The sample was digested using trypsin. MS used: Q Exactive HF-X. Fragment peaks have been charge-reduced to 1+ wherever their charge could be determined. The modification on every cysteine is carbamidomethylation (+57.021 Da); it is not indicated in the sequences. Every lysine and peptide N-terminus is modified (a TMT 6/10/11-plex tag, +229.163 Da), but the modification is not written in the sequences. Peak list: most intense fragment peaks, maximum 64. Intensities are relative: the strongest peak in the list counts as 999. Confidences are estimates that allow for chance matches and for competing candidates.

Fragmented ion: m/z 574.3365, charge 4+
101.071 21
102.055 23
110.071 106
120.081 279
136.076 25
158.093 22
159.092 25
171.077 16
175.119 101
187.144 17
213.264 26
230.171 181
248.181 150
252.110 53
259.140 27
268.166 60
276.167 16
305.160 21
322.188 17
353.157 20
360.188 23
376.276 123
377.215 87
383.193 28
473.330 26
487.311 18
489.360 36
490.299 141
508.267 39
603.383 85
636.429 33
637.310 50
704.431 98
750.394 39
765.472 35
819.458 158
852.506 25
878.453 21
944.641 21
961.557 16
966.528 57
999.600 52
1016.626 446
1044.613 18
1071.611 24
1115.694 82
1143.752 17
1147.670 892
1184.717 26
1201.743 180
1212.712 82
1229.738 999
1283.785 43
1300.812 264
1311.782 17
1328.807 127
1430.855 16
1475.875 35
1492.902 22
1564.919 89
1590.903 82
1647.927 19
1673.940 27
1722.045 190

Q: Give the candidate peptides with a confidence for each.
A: RKGTDVNVFN(deam)TILTTR
Est. probability: 99%
Alternative assignments: -

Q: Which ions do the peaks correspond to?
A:
| m/z | ion |
|---|---|
| 120.08 | imm(F) |
| 158.09 | y1-NH3 |
| 175.12 | y1 |
| 230.17 | cleaved tag |
| 259.14 | y2-NH3 |
| 276.17 | y2 |
| 360.19 | y3-NH3 |
| 377.22 | y3 |
| 490.30 | y4 |
| 603.38 | y5 |
| 704.43 | y6 |
| 819.46 | y7 |
| 966.53 | y8 |
| 999.60 | b5-NH3 |
| 1016.63 | b5 |
| 1115.69 | b6 |
| 1147.67 | prec++ |
| 1201.74 | a7 |
| 1212.71 | b7-NH3 |
| 1229.74 | b7 |
| 1300.81 | a8 |
| 1311.78 | b8-NH3 |
| 1328.81 | b8 |
| 1475.88 | b9 |
| 1590.90 | b10 |
| 1673.94 | b11-H2O |

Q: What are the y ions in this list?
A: y1, y2, y3, y4, y5, y6, y7 and y8.

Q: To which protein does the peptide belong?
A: Annexin A1 (ANXA1, P04083), residues 213 to 228.

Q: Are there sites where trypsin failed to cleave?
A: After R1 and K2; 2 in total.

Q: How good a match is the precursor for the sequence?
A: The m/z should be 574.3363 in theory, so the error is +0.4 ppm.